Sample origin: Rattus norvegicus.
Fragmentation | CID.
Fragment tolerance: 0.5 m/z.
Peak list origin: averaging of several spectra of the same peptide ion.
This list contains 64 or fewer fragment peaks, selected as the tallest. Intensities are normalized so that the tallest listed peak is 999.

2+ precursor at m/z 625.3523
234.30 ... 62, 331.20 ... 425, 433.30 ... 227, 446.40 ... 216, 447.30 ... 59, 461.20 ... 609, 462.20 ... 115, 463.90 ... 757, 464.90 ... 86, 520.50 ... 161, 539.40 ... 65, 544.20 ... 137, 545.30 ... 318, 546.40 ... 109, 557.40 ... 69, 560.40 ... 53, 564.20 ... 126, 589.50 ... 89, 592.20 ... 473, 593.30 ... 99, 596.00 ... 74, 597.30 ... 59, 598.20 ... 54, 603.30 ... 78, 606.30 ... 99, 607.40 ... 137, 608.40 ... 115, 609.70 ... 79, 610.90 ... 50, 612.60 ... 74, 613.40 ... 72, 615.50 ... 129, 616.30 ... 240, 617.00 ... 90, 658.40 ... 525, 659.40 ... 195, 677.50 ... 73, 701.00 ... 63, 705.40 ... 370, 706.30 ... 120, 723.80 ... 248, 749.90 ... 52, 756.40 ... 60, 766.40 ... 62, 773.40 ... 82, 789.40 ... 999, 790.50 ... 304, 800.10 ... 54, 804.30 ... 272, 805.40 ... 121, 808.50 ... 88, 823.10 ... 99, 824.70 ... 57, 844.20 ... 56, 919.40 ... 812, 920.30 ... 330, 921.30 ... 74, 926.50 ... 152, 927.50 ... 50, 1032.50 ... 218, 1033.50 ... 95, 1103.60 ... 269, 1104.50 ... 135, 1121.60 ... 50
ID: E[Glu->pyro-Glu]VLHMLVDLAK
Confidence: confident
Modified residues: cyclisation to pyroglutamate on E1
Chemical formula: C57H96N14O15S
Intensity explained: 73%
From protein: Glucose-6-phosphate isomerase (Gpi, Q6P6V0)
Residues: 63-73
Organism: Rattus norvegicus
Peak assignments: 331.20 is y_3+ | 433.30 is a_4+ | 461.20 is b_4+ | 462.20 is b_4+ isotope | 463.90 is y_8++ | 520.50 is y_9++ | 545.30 is y_5+ | 546.40 is y_5+ isotope | 592.20 is b_5+ | 593.30 is b_5+ isotope | 616.30 is prec-H2O++ | 658.40 is y_6+ | 659.40 is y_6+ isotope | 705.40 is b_6+ | 706.30 is b_6+ isotope | 789.40 is y_7+ | 790.50 is y_7+ isotope | 804.30 is b_7+ | 805.40 is b_7+ isotope | 919.40 is b_8+ | 920.30 is b_8+ isotope | 926.50 is y_8+ | 927.50 is y_8+ isotope | 1032.50 is b_9+ | 1033.50 is b_9+ isotope | 1103.60 is b_10+ | 1104.50 is b_10+ isotope | 1121.60 is y_10-NH3+